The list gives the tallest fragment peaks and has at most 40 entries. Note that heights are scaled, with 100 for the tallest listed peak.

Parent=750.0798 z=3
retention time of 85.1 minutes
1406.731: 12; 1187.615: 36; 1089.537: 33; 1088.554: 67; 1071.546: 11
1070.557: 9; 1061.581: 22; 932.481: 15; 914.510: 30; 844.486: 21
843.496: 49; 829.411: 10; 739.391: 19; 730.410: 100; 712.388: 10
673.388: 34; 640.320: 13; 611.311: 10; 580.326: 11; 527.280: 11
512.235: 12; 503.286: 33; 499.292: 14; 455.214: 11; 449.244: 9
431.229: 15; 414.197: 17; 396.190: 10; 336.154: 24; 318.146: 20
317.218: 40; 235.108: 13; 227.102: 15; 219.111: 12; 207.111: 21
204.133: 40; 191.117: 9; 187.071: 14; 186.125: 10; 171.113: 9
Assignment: AYTLKPEEVGVFAIGGLGEIGK
Reliability: 99%
Mods: none | Precursor mass error: +1.1 ppm | Backbone bonds with an ion: 12 of 21 | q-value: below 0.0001 | Taxon: Streptococcus pneumoniae | Residues whose order the peaks leave open: A1-Y2, K5-E8, V9-G10, F12-A13, G16-L17, G18-E19, G21-K22
Peak annotations: 204.133 (y2) | 317.218 (y3) | 503.286 (y5) | 673.388 (y7) | 730.410 (y8) | 843.496 (y9) | 1061.581 (y11) | 235.108 (b2) | 336.154 (b3) | 449.244 (b4) | 932.481 (b8) | 1088.554 (b10) | 1187.615 (b11) | 186.125 (y2-H2O) | 712.388 (y8-H2O) | 318.146 (b3-H2O) | 431.229 (b4-H2O) | 1070.557 (b10-H2O) | 1071.546 (b10-NH3) | 207.111 (a2) | 171.113 (int(IG)) | 187.071 (int(GE)) | 191.117 (int(FA-CO)) | 219.111 (int(FA)) | 227.102 (int(PE)) | 455.214 (int(PEEV)) | 512.235 (int(PEEVG))

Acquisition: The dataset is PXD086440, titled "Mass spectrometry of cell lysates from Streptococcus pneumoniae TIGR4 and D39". Species listed for the study: Streptococcus pneumoniae TIGR4 and Streptococcus pneumoniae D39. The sample: strain: D39; genotype: wild type; material: cell lysate; extract: size-exclusion fractions 4-5, >10 kDa, SDS-PAGE band. The digest was prepared with trypsin. The instrument was Q Exactive HF.